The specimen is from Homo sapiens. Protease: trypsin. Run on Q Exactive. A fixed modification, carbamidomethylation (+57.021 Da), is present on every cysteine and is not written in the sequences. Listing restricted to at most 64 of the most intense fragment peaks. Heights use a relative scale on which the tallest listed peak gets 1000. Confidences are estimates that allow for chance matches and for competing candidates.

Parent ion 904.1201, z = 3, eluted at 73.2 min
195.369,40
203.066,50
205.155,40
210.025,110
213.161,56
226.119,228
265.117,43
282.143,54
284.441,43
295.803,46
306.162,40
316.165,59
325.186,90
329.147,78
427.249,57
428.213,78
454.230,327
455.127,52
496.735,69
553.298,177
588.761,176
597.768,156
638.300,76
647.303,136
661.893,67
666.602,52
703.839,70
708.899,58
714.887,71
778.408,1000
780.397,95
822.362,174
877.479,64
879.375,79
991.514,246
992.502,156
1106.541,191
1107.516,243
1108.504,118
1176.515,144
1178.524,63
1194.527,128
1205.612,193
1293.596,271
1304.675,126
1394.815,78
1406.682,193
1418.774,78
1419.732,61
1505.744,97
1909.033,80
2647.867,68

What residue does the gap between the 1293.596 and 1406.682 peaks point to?
For a gap of 113.086, the match is leucine or isoleucine (L/I), with residue mass 113.084.

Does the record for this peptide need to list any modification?
Yes, the following: a heavy SILAC label on R2 and a heavy SILAC label on R25.

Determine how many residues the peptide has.
25 residues in total.

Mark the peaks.
454.230 [y_4] | 553.298 [y_5] | 778.408 [y_7] | 877.479 [y_8] | 991.514 [y_9] | 1106.541 [y_10] | 1205.612 [y_11] | 1304.675 [y_12] | 282.143 [b_2] | 822.362 [b_7] | 879.375 [b_8] | 496.735 [b_9²⁺] | 1194.527 [b_11] | 597.768 [b_11²⁺] | 1293.596 [b_12] | 647.303 [b_12²⁺] | 1406.682 [b_13] | 703.839 [b_13²⁺] | 1505.744 [b_14] | 265.117 [b_2-NH3] | 1176.515 [b_11-H2O] | 588.761 [b_11-H2O²⁺] | 638.300 [b_12-H2O²⁺] | 203.066 [int DS] | 213.161 [int VI] | 226.119 [int PQ] | 325.186 [int VPQ] | 329.147 [int QEA] | 428.213 [int VVDN]

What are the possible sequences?
DR[Label:13C(6)15N(4)]PQEADGIDSVIVVDNVPQVGPDR[Label:13C(6)15N(4)], probability 99%

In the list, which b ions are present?
b2, b7, b8, b9, b11, b12, b13 and b14.

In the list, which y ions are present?
y4, y5, y7, y8, y9, y10, y11 and y12.